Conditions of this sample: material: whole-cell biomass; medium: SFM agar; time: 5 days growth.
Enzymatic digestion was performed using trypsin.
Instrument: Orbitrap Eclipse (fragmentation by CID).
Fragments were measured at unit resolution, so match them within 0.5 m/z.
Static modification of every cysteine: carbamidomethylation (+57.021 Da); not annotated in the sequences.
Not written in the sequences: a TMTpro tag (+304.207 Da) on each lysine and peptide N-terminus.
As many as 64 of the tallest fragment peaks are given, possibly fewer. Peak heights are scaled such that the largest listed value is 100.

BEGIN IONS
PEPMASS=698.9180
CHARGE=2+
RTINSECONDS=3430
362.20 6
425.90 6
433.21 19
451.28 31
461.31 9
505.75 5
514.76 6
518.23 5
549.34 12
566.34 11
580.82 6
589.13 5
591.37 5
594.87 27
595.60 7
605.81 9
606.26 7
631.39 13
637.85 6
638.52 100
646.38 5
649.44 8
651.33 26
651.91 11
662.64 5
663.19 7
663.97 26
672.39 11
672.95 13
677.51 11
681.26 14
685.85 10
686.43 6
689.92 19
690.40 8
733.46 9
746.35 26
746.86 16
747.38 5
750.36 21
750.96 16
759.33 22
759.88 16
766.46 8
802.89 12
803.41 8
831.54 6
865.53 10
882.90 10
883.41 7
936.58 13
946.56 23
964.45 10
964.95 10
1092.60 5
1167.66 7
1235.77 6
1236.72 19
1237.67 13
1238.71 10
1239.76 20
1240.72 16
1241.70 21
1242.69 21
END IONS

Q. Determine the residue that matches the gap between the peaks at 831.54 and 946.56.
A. gap=115.02; residue=aspartate (D); residue mass=115.03

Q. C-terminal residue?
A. It is lysine (K).

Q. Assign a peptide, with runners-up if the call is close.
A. {"GVGLAEDK": 0.99}

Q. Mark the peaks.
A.
* 451.28 = y1
* 566.34 = y2
* 766.46 = y4
* 936.58 = y6
* 362.20 = b1
* 461.31 = b2
* 631.39 = b4
* 831.54 = b6
* 946.56 = b7
* 549.34 = y2-NH3
* 433.21 = a2 or y1-H2O
* 689.92 = parent-H2O++

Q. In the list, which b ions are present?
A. b1, b2, b4, b6 and b7.

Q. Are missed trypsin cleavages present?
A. Zero missed sites.